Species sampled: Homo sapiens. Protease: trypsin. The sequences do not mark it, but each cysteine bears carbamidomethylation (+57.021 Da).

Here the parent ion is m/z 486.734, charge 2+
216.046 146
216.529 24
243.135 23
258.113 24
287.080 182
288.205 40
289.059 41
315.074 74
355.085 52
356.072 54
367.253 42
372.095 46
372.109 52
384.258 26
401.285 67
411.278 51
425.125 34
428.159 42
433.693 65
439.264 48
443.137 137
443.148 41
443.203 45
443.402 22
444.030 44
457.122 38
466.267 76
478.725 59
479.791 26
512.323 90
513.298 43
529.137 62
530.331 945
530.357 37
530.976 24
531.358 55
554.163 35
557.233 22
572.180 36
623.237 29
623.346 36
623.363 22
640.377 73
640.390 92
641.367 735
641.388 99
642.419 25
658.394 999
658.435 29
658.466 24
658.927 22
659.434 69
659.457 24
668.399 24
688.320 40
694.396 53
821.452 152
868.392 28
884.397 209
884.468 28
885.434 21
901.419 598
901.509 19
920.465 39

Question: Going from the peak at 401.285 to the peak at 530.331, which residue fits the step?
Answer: The peaks are 129.046 apart, matching glutamate (E) with residue mass 129.043.

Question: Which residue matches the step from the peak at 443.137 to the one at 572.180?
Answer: With a residue mass of 129.043, glutamate (E) matches the gap of 129.043.

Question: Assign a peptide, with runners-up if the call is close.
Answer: AY[Phospho]QELLR
Chance of being right: 0.99

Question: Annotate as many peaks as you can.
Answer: 658.394 [y5] | 530.331 [y4] | 641.367 [y5-NH3] | 901.419 [y6] | 884.397 [y6-NH3] | 287.080 [a2] | 443.137 [b3] | 512.323 [y4-H2O] | 315.074 [b2] | 640.377 [y5-H2O] | 401.285 [y3] | 372.095 [internal-Y[Phospho]Q] | 513.298 [y4-NH3] | 288.205 [y2] | 572.180 [b4] | 554.163 [b4-H2O] | 425.125 [b3-H2O] | 384.258 [y3-NH3] | 243.135 [internal-EL]

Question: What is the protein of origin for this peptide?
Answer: Protein PALS1 (PALS1, Q8N3R9), residues 651 to 657.

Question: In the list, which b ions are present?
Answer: b2, b3 and b4.

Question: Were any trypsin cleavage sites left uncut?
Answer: No.

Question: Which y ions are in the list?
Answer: y2, y3, y4, y5 and y6.